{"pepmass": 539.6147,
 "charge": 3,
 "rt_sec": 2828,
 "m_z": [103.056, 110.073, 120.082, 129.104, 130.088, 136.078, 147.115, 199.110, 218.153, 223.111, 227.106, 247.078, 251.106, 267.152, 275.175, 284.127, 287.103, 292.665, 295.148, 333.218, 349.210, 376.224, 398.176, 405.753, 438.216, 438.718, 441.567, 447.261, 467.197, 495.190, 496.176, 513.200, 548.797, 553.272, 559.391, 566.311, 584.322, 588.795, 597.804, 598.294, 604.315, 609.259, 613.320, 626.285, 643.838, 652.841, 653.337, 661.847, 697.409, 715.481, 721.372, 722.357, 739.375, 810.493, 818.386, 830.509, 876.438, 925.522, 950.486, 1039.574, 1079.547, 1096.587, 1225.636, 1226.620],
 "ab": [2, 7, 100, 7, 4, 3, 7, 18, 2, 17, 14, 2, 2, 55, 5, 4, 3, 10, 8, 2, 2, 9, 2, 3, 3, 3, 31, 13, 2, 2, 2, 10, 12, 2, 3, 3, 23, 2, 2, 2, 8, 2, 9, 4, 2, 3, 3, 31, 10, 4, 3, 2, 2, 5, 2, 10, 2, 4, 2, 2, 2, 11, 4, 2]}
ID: FFPEGNDLIHATGAK
How sure: high, 99%
Molecular formula: C74H109N19O22; Precursor error: +14.1 ppm; Intensity explained: 84%; Backbone bonds with an ion: 13 of 14; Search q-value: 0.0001; Neutral mass: 1615.822 Da; Residues whose order the peaks leave open: none
Assignments:
110.073: imm. H
120.082: imm. F
129.104: y1-H2O
130.088: y1-NH3
147.115: y1
199.110: int PE-CO
218.153: y2
227.106: int PE
267.152: a2
275.175: y3
284.127: int PEG
287.103: int GND
292.665: y6++
295.148: b2
349.210: y7++
376.224: y4
405.753: y8++
441.567: y13+++
447.261: y5
513.200: int PEGND
548.797: y11++
566.311: y6-H2O
584.322: y6
604.315: y12-H2O++
613.320: y12++
626.285: int PEGNDL
652.841: y13-H2O++
653.337: y13-NH3++
661.847: y13++
697.409: y7
810.493: y8
925.522: y9
1039.574: y10
1096.587: y11
1225.636: y12

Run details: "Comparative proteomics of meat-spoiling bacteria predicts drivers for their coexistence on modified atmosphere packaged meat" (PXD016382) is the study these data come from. Recorded for this sample: material: bacterial cells; medium: meat simulation medium; time: exponential growth phase. Peptides were produced with trypsin as the protease. The measurements used Q Exactive HF-X as the mass spectrometer and HCD for fragmentation.